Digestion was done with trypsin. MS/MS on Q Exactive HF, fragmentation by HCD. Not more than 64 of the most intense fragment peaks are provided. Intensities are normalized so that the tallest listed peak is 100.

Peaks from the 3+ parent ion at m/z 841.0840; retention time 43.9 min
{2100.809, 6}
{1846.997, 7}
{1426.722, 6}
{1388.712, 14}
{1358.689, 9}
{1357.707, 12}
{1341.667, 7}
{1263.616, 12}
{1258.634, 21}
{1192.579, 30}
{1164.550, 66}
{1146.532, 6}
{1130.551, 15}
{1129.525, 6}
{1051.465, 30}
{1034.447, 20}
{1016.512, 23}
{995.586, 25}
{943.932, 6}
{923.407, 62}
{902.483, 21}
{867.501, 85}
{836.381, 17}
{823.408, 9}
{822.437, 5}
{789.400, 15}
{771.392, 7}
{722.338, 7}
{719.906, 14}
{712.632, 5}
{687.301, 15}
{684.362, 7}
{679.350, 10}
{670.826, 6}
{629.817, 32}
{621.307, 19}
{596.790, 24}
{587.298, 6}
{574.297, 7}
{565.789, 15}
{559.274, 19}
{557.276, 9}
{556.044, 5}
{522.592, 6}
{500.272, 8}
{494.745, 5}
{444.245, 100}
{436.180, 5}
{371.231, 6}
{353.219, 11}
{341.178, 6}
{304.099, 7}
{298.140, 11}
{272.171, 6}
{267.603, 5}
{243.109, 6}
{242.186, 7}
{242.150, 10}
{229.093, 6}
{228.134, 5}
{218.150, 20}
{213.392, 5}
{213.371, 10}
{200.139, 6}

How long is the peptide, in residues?
It contains 22 residues.

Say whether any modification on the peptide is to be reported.
No, there is none to report.

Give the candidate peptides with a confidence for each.
KLEESTTLNNQVLQSNYDPEAK
Conf.: near certain

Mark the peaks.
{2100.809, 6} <?>
{1846.997, 7} <?>
{1426.722, 6} <?>
{1388.712, 14} <?>
{1358.689, 9} <?>
{1357.707, 12} <b12>
{1341.667, 7} <?>
{1263.616, 12} <y11>
{1258.634, 21} <b11>
{1192.579, 30} <?>
{1164.550, 66} <y10>
{1146.532, 6} <y10-H2O>
{1130.551, 15} <b10>
{1129.525, 6} <?>
{1051.465, 30} <y9>
{1034.447, 20} <y9-NH3>
{1016.512, 23} <b9>
{995.586, 25} <?>
{943.932, 6} <?>
{923.407, 62} <y8>
{902.483, 21} <b8>
{867.501, 85} <?>
{836.381, 17} <y7>
{823.408, 9} <?>
{822.437, 5} <?>
{789.400, 15} <b7>
{771.392, 7} <b7-H2O>
{722.338, 7} <y6>
{719.906, 14} <?>
{712.632, 5} <?>
{687.301, 15} <?>
{684.362, 7} <?>
{679.350, 10} <b12++>
{670.826, 6} <b12-NH3++>
{629.817, 32} <b11++>
{621.307, 19} <b11-NH3++>
{596.790, 24} <?>
{587.298, 6} <b5>
{574.297, 7} <?>
{565.789, 15} <b10++>
{559.274, 19} <y5>
{557.276, 9} <b10-NH3++>
{556.044, 5} <?>
{522.592, 6} <?>
{500.272, 8} <b4>
{494.745, 5} <?>
{444.245, 100} <y4>
{436.180, 5} <?>
{371.231, 6} <b3>
{353.219, 11} <b3-H2O>
{341.178, 6} <?>
{304.099, 7} <?>
{298.140, 11} <int PEA>
{272.171, 6} <?>
{267.603, 5} <?>
{243.109, 6} <int NQ>
{242.186, 7} <b2>
{242.150, 10} <int LQ>
{229.093, 6} <int NN>
{228.134, 5} <int LN>
{218.150, 20} <y2>
{213.392, 5} <?>
{213.371, 10} <?>
{200.139, 6} <y2-H2O>

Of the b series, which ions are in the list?
b2, b3, b4, b5, b7, b8, b9, b10, b11 and b12.

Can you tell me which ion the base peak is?
At m/z 444.245: y4, corresponding to the last 4 residues (PEAK), charge 1+.